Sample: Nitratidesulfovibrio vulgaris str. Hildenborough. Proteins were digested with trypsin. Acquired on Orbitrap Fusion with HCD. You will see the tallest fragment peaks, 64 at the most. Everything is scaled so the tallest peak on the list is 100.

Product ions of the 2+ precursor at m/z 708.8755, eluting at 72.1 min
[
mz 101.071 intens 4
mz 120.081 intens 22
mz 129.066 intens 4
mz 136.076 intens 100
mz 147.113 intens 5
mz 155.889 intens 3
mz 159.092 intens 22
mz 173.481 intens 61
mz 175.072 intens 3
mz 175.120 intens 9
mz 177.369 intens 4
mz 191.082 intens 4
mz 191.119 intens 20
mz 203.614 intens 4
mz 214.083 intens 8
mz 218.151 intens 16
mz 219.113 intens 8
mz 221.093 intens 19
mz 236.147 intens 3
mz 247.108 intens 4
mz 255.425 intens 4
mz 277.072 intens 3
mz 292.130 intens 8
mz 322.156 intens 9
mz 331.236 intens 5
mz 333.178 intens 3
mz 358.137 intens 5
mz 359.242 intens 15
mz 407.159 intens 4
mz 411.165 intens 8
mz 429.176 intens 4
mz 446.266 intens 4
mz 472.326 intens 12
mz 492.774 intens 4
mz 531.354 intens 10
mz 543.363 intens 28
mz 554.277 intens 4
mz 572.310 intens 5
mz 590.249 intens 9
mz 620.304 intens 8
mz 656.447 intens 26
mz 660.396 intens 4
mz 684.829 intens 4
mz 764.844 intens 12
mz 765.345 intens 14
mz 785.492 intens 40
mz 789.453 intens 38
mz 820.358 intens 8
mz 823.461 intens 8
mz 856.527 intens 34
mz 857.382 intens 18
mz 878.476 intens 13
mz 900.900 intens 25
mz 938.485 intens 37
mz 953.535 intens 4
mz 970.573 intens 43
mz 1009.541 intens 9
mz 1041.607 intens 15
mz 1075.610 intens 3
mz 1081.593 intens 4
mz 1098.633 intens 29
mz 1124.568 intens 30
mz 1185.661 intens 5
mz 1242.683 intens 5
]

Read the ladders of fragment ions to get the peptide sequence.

The neutral mass calculated from the precursor m/z 708.8755 and charge 2+ is 1415.736 Da.

Here is the y series, read from the C-terminus and starting from water plus a proton (19.018):
y1 175.120: +156.102 = R
y3 359.242: +184.122 = a gap that may be A + L/I (this step gives no order)
y4 472.326: +113.084 = L/I
y5 543.363: +71.037 = A
y6 656.447: +113.084 = L/I
y7 785.492: +129.045 = E
y8 856.527: +71.035 = A
y9 970.573: +114.046 = N
y10 1041.607: +71.034 = A
y11 1098.633: +57.026 = G
y12 1185.661: +87.028 = S
y13 1242.683: +57.022 = G
Last y -> MH+ (whole peptide): 174.06 = perhaps S + S

Sequence with mass gaps: (174.06 Da)GSGANAELAL(184.122 Da)R. Leu and Ile weigh the same, so both are written L.

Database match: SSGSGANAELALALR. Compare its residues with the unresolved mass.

174.06 = SS (calculated 174.064)
184.122 = AL (calculated 184.121)
Whole peptide: calculated 1415.737 Da, measured 1415.736.

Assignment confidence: 99%
Fragment ions:
y1: 175.12
y3: 359.24
y4: 472.33
y5: 543.36
y6: 656.45
y7: 785.49
y8: 856.53
y9: 970.57
y10: 1041.61
y11: 1098.63
y12: 1185.66
y13: 1242.68
b2: 175.07
b3-H2O: 214.08
b5-H2O: 358.14
b6-H2O: 429.18
Apparently also in the isolation window: GAYWDYETVIAK (2+), giving b2 129.07, y1 147.11, y2 218.15, b3 292.13, y3 331.24, y5 531.35, y6 660.40, y7 823.46, y8 938.49, y9 1124.57